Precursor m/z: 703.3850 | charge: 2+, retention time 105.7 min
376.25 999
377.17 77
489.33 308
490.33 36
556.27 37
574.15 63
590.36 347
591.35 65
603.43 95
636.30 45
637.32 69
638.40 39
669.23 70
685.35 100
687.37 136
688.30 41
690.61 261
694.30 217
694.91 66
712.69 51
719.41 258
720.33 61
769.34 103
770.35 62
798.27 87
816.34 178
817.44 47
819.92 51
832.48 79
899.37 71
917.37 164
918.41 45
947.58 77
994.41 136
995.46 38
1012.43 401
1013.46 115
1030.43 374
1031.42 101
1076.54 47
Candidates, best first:
1. SLEEDLETLK[TMT6plex]: near certain, 99%
PTMs: a TMT 6/10/11-plex tag on K10 | Calculated monoisotopic mass: 1404.7551 Da | Mass error: +0.3 ppm | Matched intensity: 82% | Bond coverage: 8 of 9 | Protein: Nestin (NES, P48681) | Protein's organism: Homo sapiens | Neutral mass: 1404.755 Da | Order not fixed by the main ion series: S1-L2
Interpreted peaks: y1 +K[TMT6plex] at 376.25, y2 +L at 489.33, y3 +T at 590.36, y4 +E at 719.41, y5 +L at 832.48, y6 +D at 947.58, y7 +E at 1076.54, y8^2+ +E at 603.43, b5 at 574.15, b6 +L at 687.37, b7 +E at 816.34, b8 +T at 917.37, b9 +L at 1030.43, b5-H2O at 556.27, b6-H2O at 669.23, b7-H2O at 798.27, b8-H2O at 899.37, b9-H2O at 1012.43, precursor-H2O^2+ at 694.30, y1 M+1 at 377.17, y2 M+1 at 490.33, y3 M+1 at 591.35, b6 M+1 at 688.30, y4 M+1 at 720.33, b7 M+1 at 817.44, b8 M+1 at 918.41, b9-H2O M+1 at 1013.46, b9 M+1 at 1031.42

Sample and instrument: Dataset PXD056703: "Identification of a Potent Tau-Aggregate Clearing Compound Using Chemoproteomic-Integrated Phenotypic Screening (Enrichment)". The sample was taken from Homo sapiens. Sample details: strain: SH-SY5Y; material: cell lysate; extract: streptavidin enrichment of probe-labelled proteins. The sample was digested using trypsin. Note that the data were acquired on Orbitrap Fusion Lumos with CID fragmentation. The fragment scans are low resolution (about ±0.5 m/z).